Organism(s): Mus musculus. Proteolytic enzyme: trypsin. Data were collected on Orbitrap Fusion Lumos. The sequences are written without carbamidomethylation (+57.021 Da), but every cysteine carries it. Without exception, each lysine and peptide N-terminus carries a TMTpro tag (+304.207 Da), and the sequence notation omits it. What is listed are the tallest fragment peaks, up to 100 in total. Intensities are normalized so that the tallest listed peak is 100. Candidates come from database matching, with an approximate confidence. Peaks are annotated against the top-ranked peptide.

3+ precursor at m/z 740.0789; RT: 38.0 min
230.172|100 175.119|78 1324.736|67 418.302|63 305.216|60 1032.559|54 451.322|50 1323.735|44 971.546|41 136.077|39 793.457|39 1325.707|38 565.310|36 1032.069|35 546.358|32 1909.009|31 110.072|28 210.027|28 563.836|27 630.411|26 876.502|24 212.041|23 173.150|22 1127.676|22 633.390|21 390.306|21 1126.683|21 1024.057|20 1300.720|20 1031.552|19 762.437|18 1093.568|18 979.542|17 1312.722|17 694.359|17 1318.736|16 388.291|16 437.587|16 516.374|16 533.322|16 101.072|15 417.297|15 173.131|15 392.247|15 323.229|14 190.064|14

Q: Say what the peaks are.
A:
  175.12 y1+
  565.31 y4+
  694.36 y5+
  563.84 y6++
  1312.72 y8+
  418.30 b1+
  546.36 b2+
  633.39 b3+
  390.31 a1+
  101.07 imm Q
  136.08 imm Y
  305.22 intact tag

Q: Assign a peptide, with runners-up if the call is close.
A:
1. LQSCLADKENLYR, 99%

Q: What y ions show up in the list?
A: y1, y4, y5, y6 and y8.

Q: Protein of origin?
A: Tax1-binding protein 1 homolog (Tax1bp1, Q3UKC1), residues 325 to 337.